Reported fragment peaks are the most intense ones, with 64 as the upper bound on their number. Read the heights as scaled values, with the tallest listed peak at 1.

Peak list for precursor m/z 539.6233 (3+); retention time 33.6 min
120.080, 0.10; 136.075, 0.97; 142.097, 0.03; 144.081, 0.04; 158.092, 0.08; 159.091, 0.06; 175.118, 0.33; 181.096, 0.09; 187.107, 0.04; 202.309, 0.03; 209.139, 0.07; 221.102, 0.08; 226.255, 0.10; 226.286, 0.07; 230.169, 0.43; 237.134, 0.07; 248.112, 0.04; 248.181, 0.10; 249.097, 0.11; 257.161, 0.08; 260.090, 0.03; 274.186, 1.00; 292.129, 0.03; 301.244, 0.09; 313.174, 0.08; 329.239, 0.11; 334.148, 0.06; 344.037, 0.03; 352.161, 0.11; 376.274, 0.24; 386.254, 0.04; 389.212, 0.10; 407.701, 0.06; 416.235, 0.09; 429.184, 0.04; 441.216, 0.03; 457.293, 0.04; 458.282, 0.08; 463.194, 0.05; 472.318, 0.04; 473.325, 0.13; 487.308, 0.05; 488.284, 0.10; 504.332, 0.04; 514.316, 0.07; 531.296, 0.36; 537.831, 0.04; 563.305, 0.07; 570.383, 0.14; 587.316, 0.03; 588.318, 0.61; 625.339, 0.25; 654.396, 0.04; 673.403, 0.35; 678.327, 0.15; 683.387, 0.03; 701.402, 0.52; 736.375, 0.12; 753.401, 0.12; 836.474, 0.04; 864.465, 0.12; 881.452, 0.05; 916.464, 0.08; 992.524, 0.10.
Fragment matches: 136.075 imm(Y) | 158.092 y1-NH3 | 175.118 y1 | 209.139 internal HV-CO | 230.169 whole tag | 237.134 internal HV | 257.161 y2-NH3 | 274.186 y2 | 292.129 internal YQ | 301.244 a1 | 313.174 y5²⁺ | 329.239 b1 | 352.161 internal HVD | 389.212 y3 | 429.184 internal YQH | 488.284 y4 | 531.296 b3 | 588.318 b4 | 625.339 y5 | 673.403 a5 | 683.387 b5-H2O | 701.402 b5 | 736.375 y6-NH3 | 753.401 y6 | 836.474 a6 | 864.465 b6 | 916.464 y7 | 992.524 b7
Suggested sequence: (tmt)-VSDGIYQHVDVR (confidence 0.99)
Modifications: a TMT 6/10/11-plex tag on the N-terminus
Elemental formula: C68[13C]4H114N19[15N]O22
Precursor error: -2.5 ppm
Explained intensity: 72%
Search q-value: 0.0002
From protein: Transcription elongation factor SPT6 (SUPT6H, Q7KZ85)
Protein positions: 1373-1384
Organism: Homo sapiens
Precursor neutral mass: 1615.848 Da
Order not shown by the fragments: S2-D3

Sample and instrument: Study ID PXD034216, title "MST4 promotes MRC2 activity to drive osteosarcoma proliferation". In terms of species, the sample is from Homo sapiens. Experimental condition: strain: SaOS-2; material: osteosarcoma cells; tmt mix: MST4 overexpression and empty vector control, three replicates each. The proteins underwent trypsin digestion. Instrument: Orbitrap Fusion (fragmentation by HCD).